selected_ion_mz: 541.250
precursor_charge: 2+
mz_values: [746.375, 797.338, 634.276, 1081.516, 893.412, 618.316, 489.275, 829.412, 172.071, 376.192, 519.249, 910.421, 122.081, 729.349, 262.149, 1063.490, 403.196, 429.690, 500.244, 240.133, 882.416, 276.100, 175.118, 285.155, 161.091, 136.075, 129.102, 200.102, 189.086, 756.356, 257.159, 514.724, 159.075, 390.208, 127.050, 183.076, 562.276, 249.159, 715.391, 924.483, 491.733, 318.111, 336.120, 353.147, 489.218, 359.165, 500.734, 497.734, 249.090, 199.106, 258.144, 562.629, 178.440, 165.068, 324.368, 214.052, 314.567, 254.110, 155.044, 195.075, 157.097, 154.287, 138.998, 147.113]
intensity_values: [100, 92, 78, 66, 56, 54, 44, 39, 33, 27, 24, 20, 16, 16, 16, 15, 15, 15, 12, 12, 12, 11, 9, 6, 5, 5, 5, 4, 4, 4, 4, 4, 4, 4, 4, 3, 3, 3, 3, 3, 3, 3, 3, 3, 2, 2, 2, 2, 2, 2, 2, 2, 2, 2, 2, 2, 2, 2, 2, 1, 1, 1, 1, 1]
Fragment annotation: 175.118 -> y1 +R, 262.149 -> y2 +S, 390.208 -> y3 +Q, 519.249 -> y4 +E, 634.276 -> y5 +D, 797.338 -> y6 +Y, 910.421 -> y7 +L, 172.071 -> b2 +GN, 285.155 -> b3 +L, 155.044 -> b2-NH3, 257.159 -> a3, 136.075 -> immonium Y
Match: GNLYDEQSR
Certainty: 99%
Elemental formula: C44H68N14O18 | Monoisotopic mass: 1080.4836 Da | Intensity explained: 33% | Cleavages seen: 7 of 8 | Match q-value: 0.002 | Observed mass: 1080.485 Da | Order not fixed by the main ion series: G1-N2
Likely co-fragmented peptide: STM[Oxidation]QELNSR (2+, m/z 541.25): 189.086 -> b2, 336.120 -> b3, 376.192 -> y3, 489.275 -> y4, 618.316 -> y5, 746.375 -> y6, 893.412 -> y7

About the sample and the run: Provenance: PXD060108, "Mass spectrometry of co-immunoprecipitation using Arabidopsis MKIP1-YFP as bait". The sample originates from Arabidopsis thaliana. Co-immunoprecipitation with anti-YFP beads coupled to shotgun proteomics was used to identify proteins bound to the plastid protein MKIP1 in Arabidopsis lines expressing MKIP1-YFP, with untransformed wild-type (Col-0) plants as controls. Three independent experiments with multiple replicate plants were analysed separately. Experimental condition: strain: Col-0; extract: anti-YFP co-immunoprecipitate. Digestion was done with trypsin. The mass spectrometer used for acquisition was Q Exactive. Charge deconvolution was applied to those fragments whose charge was readable.